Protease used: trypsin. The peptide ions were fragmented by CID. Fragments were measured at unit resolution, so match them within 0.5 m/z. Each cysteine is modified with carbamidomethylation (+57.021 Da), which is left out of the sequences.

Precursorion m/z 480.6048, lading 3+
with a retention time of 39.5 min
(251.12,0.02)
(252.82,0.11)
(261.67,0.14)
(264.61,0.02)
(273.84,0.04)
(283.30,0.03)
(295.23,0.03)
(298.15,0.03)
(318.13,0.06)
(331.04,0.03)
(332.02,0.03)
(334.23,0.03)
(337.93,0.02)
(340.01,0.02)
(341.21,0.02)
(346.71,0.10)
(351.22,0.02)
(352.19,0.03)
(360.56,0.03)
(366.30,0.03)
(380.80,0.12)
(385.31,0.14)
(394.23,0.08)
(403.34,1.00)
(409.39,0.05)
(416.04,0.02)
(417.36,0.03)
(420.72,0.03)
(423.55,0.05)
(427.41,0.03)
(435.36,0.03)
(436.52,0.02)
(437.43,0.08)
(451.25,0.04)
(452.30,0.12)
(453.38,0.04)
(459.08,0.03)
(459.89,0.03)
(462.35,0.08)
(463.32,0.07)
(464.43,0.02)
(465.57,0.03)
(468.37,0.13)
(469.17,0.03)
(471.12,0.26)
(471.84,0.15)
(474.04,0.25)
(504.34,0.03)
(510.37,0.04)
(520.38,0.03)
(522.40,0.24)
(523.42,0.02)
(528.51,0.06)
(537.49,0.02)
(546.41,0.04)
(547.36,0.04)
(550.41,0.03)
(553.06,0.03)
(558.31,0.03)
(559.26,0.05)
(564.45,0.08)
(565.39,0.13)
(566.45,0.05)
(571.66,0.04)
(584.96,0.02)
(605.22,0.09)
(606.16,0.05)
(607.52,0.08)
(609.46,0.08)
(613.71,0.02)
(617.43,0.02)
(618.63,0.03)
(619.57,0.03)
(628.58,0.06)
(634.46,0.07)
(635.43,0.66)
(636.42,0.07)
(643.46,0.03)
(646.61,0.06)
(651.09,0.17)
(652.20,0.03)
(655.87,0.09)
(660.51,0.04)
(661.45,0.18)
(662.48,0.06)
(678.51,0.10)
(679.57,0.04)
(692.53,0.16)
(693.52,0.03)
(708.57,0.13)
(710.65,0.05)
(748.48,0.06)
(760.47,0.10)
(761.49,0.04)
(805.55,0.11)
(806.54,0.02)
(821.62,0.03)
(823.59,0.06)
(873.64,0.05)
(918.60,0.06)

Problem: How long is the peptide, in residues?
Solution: It has 12 residues.

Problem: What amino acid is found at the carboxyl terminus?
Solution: Arginine, symbol R.

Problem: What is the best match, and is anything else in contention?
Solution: R(+10)QPQDIGIHSIR(+10)
P(correct): 0.99
Other candidates: none

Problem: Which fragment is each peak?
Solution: 385.31 y3+; 522.40 y4+; 261.67 y4++; 692.53 y6+; 346.71 y6++; 295.23 b2+; 520.38 b4+; 748.48 b6+; 918.60 b8+; 403.34 y7++ or b7++; 635.43 y5+ or b5+; 805.55 y7+ or b7+; 523.42 y4+ isotope; 693.52 y6+ isotope